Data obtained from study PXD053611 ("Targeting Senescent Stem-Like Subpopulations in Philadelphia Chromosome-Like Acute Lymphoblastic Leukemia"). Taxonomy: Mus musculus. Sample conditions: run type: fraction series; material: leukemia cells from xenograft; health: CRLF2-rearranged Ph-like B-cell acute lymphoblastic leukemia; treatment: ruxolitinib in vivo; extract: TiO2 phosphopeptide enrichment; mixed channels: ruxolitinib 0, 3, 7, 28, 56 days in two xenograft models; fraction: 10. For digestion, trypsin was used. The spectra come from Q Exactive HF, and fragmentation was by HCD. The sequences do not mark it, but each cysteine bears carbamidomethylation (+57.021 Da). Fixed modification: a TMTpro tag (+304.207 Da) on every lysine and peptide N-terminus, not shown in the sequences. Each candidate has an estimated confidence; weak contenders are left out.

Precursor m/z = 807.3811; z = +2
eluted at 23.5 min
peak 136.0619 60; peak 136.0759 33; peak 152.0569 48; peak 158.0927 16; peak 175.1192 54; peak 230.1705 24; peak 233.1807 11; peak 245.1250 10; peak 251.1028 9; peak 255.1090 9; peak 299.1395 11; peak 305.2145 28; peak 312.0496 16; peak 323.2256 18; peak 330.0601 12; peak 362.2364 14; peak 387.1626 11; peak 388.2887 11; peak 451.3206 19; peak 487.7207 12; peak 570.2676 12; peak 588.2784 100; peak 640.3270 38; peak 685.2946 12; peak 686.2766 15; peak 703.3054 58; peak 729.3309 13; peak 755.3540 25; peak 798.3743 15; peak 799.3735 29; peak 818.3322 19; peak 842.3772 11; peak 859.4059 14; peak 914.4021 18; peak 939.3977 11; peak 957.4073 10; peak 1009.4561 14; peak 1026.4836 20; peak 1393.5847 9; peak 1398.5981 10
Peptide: GYDDRDYYSR
Estimated confidence: 99%
Could also be: -
Theoretical neutral mass: 1612.7442 Da
Matched intensity: 60%
Bond coverage: 6 of 9
Protein's organism: Mus musculus
Observed mass: 1612.748 Da
Identified fragments: 136.0759 (imm. Y), 158.0927 (y1-NH3+), 175.1192 (y1+), 245.1250 (y2-NH3+), 251.1028 (internal YS), 305.2145 (intact tag), 362.2364 (b1+), 387.1626 (internal DDR), 487.7207 (y7++), 570.2676 (y4-H2O+), 588.2784 (y4+), 640.3270 (b3+), 685.2946 (y5-H2O+), 686.2766 (y5-NH3+), 703.3054 (y5+), 755.3540 (b4+), 798.3743 (precursor-H2O++), 842.3772 (y6-NH3+), 859.4059 (y6+), 957.4073 (y7-NH3+), 1009.4561 (b6-NH3+), 1026.4836 (b6+)